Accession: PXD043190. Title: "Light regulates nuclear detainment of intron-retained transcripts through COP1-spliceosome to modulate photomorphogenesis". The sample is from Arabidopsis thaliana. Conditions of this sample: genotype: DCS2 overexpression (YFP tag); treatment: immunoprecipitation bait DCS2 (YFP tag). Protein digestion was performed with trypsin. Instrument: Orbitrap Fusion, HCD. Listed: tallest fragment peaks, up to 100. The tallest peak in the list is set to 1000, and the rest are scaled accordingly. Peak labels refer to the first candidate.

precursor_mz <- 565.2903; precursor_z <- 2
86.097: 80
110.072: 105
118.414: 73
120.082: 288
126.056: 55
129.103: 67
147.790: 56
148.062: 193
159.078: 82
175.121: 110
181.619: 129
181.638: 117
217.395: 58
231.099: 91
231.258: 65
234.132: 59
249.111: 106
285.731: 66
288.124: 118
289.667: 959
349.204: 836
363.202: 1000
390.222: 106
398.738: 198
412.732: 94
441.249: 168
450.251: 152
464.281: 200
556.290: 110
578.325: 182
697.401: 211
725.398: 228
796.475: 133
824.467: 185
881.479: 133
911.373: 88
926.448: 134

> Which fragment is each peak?
imm(L/I) = 86.097, imm(H) = 110.072, imm(F) = 120.082, y1 = 148.062, int GT = 159.078, y2-H2O = 231.099, y2 = 249.111, y3-H2O = 288.124, b5++ = 289.667, b6++ = 363.202, b7++ = 412.732, b8++ = 441.249, b4 = 464.281, prec-H2O++ = 556.290, b5 = 578.325, a6 = 697.401, b6 = 725.398, a7 = 796.475, b7 = 824.467, b8 = 881.479

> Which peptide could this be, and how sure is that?
RLGHNFVGTE
How sure: confident

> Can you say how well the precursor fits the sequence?
With a calculated m/z of 565.2911, the error comes to -1.4 ppm.

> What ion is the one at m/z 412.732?
m/z 412.732 is due to b7++, that is, the first 7 residues (RLGHNFV), charge 2+.

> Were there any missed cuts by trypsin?
missed=1; after R1.

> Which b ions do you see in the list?
b4, b5, b6, b7 and b8.